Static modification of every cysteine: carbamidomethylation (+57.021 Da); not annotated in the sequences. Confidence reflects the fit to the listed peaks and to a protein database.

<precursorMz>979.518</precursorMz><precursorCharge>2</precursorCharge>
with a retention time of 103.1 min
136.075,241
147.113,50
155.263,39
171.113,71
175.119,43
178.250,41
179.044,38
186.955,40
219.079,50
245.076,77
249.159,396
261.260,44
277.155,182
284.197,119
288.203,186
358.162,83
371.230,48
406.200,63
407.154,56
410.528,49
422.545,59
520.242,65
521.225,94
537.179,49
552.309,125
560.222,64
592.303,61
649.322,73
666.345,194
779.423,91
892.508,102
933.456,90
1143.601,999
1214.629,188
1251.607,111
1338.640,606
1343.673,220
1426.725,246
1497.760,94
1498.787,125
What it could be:
  VALLAM(ox)EAPISLNSEDIR: fairly confident
Modifications: oxidation on M6
Intensity explained: 42%
Backbone bonds with an ion: 8 of 17
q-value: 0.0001
Order taken from the database: V1-A2, L4-M6, P9-I10, S11-D16
Fragment annotation: 171.113: b2; 175.119: y1; 284.197: b3; 288.203: y2; 358.162: internal-EDI; 933.456: y8; 1143.601: y10; 1214.629: y11; 1343.673: y12; 1426.725: y13-CH4SO; 1497.760: y14-CH4SO

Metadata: Biological source: Staphylococcus aureus. The digest was prepared with trypsin. The spectra were recorded on Orbitrap Fusion Lumos.